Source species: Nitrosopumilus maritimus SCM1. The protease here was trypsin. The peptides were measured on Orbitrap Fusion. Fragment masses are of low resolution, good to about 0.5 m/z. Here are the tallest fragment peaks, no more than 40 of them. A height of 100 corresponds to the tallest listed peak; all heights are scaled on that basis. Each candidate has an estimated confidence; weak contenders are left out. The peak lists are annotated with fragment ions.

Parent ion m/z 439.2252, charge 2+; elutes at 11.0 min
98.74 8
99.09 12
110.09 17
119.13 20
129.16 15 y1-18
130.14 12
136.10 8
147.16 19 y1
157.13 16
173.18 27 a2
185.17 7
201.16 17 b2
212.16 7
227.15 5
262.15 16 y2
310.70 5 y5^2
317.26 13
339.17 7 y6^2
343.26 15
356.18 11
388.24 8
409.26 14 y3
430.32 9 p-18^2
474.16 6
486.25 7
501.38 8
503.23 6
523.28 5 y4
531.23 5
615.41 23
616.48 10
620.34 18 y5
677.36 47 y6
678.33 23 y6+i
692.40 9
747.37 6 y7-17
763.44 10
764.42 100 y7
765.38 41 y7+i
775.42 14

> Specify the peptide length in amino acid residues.
Residues: 8.

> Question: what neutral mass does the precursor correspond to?
Evaluating 2 × (m/z − 1.00728) gives 876.436 Da.

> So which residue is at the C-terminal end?
K, that is, lysine.

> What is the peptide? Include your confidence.
1. ISGPNFDK (prob. 99%)

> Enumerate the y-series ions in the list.
y1, y2, y3, y4, y5, y6 and y7.

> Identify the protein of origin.
LTD domain-containing protein (Nmar_0616, A9A383), residues 214 to 221.